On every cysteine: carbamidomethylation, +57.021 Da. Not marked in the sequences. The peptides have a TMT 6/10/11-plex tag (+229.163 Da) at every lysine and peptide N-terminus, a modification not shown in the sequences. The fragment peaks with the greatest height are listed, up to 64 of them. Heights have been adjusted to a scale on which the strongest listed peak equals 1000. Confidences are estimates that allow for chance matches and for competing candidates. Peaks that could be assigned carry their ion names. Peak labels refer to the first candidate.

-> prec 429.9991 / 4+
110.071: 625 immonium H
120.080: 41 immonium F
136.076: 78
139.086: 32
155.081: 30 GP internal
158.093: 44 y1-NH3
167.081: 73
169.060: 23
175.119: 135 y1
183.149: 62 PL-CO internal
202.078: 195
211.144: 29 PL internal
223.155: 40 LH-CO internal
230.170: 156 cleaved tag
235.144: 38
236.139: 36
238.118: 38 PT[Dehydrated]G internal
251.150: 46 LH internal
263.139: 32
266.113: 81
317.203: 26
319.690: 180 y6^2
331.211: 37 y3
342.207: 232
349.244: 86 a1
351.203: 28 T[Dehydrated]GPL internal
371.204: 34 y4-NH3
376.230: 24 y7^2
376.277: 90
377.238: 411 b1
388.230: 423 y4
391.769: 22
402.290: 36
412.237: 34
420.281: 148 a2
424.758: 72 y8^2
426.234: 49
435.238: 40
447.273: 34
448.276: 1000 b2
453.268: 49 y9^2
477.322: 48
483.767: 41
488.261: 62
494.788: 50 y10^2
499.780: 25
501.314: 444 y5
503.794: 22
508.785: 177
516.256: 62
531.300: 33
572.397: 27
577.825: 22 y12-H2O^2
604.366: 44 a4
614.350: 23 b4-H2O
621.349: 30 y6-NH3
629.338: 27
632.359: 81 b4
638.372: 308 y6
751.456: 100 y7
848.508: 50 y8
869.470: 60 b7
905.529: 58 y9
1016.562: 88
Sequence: FAPSPT[Dehydrated]GPLHLGGVR (confidence 0.85)
Elemental formula: C77[13C]4H126N21[15N]O19
Precursor error: -0.1 ppm
Order not shown by the fragments: P3-S4, G13-V14

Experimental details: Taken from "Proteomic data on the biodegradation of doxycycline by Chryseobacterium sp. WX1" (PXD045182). Sample origin: Chryseobacterium sp. P567. Sample details: strain: WX1; material: cells; time: 24 h; medium: doxycycline degradation medium. The enzyme used for digestion was trypsin. The measurements used Orbitrap Exploris 480 as the mass spectrometer and HCD for fragmentation.